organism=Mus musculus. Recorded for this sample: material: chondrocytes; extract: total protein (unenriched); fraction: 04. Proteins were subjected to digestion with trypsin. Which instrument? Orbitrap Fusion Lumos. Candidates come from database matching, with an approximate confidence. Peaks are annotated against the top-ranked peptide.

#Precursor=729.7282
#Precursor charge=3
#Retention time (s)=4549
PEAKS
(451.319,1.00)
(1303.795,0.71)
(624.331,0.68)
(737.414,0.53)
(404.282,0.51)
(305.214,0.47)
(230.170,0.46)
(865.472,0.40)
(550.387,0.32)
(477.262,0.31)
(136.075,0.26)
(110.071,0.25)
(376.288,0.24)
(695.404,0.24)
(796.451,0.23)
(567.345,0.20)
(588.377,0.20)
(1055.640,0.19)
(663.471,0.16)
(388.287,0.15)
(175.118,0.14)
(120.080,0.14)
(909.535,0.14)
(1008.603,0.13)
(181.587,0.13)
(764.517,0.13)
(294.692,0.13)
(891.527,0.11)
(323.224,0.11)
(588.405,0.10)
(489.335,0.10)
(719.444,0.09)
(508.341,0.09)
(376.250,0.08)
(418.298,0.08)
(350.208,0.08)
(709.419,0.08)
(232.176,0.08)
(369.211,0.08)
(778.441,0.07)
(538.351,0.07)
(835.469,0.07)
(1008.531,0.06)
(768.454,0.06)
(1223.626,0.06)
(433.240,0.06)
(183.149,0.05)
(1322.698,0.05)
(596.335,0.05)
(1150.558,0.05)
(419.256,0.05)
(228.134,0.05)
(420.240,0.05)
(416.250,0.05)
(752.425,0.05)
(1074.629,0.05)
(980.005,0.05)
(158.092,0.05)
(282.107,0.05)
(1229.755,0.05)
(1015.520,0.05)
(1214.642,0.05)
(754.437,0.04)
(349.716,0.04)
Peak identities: 451.319 = y1, 624.331 = b3, 737.414 = b4, 305.214 = cleaved tag, 865.472 = b5, 477.262 = b2, 136.075 = immonium Y, 110.071 = immonium H, 588.377 = y2, 120.080 = immonium F, 294.692 = y2(2+), 350.208 = y3-17(2+), 709.419 = a4, 1223.626 = y8, 1322.698 = y9, 596.335 = a3
Suggested sequence: [TMTpro]-GDFIQVGSAYEQHK[TMTpro]
Confidence: 0.99
Mods: a TMTpro tag on the N-terminus and a TMTpro tag on K14 | Formula: C86[13C]14H153N21[15N]4O29 | Precursor mass error: +0.5 ppm | Cleavages seen: 7 of 13 | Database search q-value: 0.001 | Order not fixed by the main ion series: G1-D2, G7-Q12